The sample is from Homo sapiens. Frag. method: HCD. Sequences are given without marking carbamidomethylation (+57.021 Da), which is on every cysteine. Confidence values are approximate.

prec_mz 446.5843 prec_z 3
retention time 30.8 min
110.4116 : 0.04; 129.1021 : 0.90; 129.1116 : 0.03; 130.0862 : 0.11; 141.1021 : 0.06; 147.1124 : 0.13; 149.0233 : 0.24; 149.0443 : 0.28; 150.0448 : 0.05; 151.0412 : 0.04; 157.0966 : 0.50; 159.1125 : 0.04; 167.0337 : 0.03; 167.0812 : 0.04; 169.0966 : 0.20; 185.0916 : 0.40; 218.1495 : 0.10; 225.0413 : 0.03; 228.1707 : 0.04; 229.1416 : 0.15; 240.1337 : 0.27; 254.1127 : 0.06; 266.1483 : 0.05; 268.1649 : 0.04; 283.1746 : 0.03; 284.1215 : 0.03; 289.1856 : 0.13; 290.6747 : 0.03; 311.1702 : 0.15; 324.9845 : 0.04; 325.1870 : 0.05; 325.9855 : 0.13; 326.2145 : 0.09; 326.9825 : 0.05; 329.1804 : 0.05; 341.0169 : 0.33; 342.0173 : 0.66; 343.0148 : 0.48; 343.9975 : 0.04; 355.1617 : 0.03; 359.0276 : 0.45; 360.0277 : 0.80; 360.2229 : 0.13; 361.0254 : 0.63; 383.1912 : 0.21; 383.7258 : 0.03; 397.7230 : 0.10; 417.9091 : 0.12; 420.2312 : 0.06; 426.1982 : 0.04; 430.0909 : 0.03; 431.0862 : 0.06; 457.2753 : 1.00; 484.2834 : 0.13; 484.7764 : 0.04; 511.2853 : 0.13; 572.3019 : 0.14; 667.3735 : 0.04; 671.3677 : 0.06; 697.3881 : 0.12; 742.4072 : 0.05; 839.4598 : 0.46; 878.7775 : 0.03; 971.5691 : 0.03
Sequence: SPSVKPAVDPAAAK [99%]
Modifications: none
Calculated monoisotopic mass: 1336.7351 Da
Mass error: -3.0 ppm
Explained intensity: 49%
Observed mass: 1336.731 Da
Annotation:
110.4116 : 0.04 ?; 129.1021 : 0.90 y1-18; 129.1116 : 0.03 ?; 130.0862 : 0.11 y1-17; 141.1021 : 0.06 ?; 147.1124 : 0.13 y1; 149.0233 : 0.24 ?; 149.0443 : 0.28 ?; 150.0448 : 0.05 ?; 151.0412 : 0.04 ?; 157.0966 : 0.50 a2; 159.1125 : 0.04 ?; 167.0337 : 0.03 ?; 167.0812 : 0.04 b2-18; 169.0966 : 0.20 ?; 185.0916 : 0.40 b2; 218.1495 : 0.10 y2; 225.0413 : 0.03 ?; 228.1707 : 0.04 ?; 229.1416 : 0.15 y5^2; 240.1337 : 0.27 int. PAA; 254.1127 : 0.06 b3-18; 266.1483 : 0.05 ?; 268.1649 : 0.04 int. PAV; 283.1746 : 0.03 ?; 284.1215 : 0.03 int. DPA; 289.1856 : 0.13 y3; 290.6747 : 0.03 ?; 311.1702 : 0.15 int. PAAA; 324.9845 : 0.04 ?; 325.1870 : 0.05 b7-18^2; 325.9855 : 0.13 ?; 326.2145 : 0.09 ?; 326.9825 : 0.05 ?; 329.1804 : 0.05 ?; 341.0169 : 0.33 ?; 342.0173 : 0.66 ?; 343.0148 : 0.48 ?; 343.9975 : 0.04 ?; 355.1617 : 0.03 int. DPAA; 359.0276 : 0.45 ?; 360.0277 : 0.80 ?; 360.2229 : 0.13 y4; 361.0254 : 0.63 ?; 383.1912 : 0.21 int. PAVD; 383.7258 : 0.03 b8^2; 397.7230 : 0.10 ?; 417.9091 : 0.12 ?; 420.2312 : 0.06 y9^2; 426.1982 : 0.04 ?; 430.0909 : 0.03 ?; 431.0862 : 0.06 ?; 457.2753 : 1.00 y5; 484.2834 : 0.13 y10^2; 484.7764 : 0.04 ?; 511.2853 : 0.13 ?; 572.3019 : 0.14 y6; 667.3735 : 0.04 b7; 671.3677 : 0.06 y7; 697.3881 : 0.12 ?; 742.4072 : 0.05 y8; 839.4598 : 0.46 y9; 878.7775 : 0.03 ?; 971.5691 : 0.03 ?